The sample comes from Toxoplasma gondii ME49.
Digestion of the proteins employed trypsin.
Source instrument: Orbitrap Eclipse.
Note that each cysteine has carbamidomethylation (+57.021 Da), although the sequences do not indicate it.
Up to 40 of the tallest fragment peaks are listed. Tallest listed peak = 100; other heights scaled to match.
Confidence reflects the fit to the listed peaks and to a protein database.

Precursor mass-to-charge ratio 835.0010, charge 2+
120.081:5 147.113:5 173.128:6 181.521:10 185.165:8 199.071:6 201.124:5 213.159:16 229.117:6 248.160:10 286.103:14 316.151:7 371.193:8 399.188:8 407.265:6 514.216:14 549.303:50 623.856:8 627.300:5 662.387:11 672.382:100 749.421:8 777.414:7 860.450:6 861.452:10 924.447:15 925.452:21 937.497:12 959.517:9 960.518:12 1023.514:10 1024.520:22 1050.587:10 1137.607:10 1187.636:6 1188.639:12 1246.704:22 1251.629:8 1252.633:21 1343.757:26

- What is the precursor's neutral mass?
  Taking the proton mass 1.00728 off the m/z and then multiplying by 2 gives 1667.987 Da.

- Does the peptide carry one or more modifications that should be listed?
  No reportable modification.

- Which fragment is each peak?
  147.113 = y1 +K, 248.160 = y2 +T, 749.421 = y6, 937.497 = y8 +TS, 1050.587 = y9 +I, 1246.704 = y11 +PV, 623.856 = y11^2+, 1343.757 = y12 +P, 672.382 = y12^2+, 213.159 = b2 +IV, 185.165 = a2, 407.265 = internal-VLPP

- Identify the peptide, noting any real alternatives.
  1. IVLPPVITSPYLQTK (confidence 99%)
Probable second peptide in the scan: ESSIDLVM(ox)DLPGFTK, 2+, precursor 834.41. Ions: 549.303 = y5, 662.387 = y6, 777.414 = y7, 924.447 = y8, 1023.514 = y9, 1251.629 = y11